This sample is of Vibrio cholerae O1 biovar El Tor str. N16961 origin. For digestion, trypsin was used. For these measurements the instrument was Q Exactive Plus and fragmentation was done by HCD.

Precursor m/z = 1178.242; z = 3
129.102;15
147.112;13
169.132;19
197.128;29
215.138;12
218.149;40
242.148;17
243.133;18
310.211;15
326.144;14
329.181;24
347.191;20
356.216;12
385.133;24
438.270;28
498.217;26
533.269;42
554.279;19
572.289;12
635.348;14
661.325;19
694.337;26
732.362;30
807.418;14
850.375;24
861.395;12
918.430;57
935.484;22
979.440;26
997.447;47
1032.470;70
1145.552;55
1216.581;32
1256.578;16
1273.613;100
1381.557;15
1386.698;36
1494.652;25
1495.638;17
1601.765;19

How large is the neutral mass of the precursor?
Neutral mass: 3531.704 Da; formula: (m/z − 1.00728) × 3.

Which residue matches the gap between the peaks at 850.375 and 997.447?
The distance between the peaks is 147.072, which fits the residue mass of phenylalanine (F), 147.068.

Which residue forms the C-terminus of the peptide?
That is lysine (K).

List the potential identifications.
ELLSEYDFPGDDLPVIQGSALGALNGEAQWEAK
Certainty: high, 99%

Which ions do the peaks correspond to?
129.102: y1-H2O, 147.112: y1, 169.132: int(PV-CO), 197.128: int(PV), 215.138: a2, 218.149: y2, 242.148: int(IQ), 243.133: b2, 310.211: int(LPV), 329.181: y3-H2O, 347.191: y3, 356.216: b3, 385.133: int(PGDD), 438.270: int(PVIQ), 498.217: int(PGDDL), 533.269: y4, 554.279: b5-H2O, 572.289: b5, 661.325: y5, 732.362: y6, 850.375: b7, 861.395: y7, 918.430: y8, 979.440: b8-H2O, 997.447: b8, 1032.470: y9, 1145.552: y10, 1216.581: y11, 1256.578: y12-NH3, 1273.613: y12, 1381.557: b12, 1386.698: y13, 1494.652: b13, 1601.765: y16

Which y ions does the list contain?
y1, y2, y3, y4, y5, y6, y7, y8, y9, y10, y11, y12, y13 and y16.

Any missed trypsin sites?
Zero.